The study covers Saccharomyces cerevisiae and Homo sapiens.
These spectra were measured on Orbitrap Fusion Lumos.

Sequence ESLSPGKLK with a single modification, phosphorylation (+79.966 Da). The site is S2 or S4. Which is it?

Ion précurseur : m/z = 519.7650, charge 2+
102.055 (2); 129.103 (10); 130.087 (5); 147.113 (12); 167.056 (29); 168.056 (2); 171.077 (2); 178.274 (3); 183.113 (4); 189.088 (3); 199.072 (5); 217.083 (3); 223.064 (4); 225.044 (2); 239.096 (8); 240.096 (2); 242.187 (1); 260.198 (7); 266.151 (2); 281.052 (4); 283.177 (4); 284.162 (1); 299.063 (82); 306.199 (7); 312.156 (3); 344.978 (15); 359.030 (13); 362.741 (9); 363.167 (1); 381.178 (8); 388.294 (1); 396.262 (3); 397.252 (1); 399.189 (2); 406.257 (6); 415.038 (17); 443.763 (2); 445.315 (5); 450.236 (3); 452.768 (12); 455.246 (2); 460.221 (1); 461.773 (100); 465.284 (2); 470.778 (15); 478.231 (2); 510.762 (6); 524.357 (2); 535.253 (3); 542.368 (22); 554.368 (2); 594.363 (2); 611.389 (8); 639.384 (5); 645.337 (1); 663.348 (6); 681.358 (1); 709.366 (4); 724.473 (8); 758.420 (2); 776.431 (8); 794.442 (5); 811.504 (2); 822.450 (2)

Ion evidence (b2 at 217.083, y6 at 709.366 and y7 at 822.450) fits S4, not S2. So it is S4: ESLS(ph)PGKLK.

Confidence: very strong
Annotated peaks: 542.37 y5; 470.78 precursor-H3PO4++; 147.11 y1; 129.10 y1-H2O; 362.74 y7-H3PO4++; 611.39 y6-H3PO4; 724.47 y7-H3PO4; 260.20 y2; 306.20 y6-H3PO4++; 510.76 precursor-H2O++; 406.26 y8-H3PO4++; 199.07 b2-H2O; 130.09 y1-NH3; 794.44 b8-H3PO4; 445.32 y4; 709.37 y6; 283.18 internal-PGK; 217.08 b2; 396.26 internal-PGKL; 189.09 a2; 312.16 b3-H2O; 102.06 a1; 811.50 y8-H3PO4; 455.25 y8++; 822.45 y7; 399.19 b4-H3PO4; 242.19 y2-H2O; 681.36 b7-H3PO4; 388.29 y3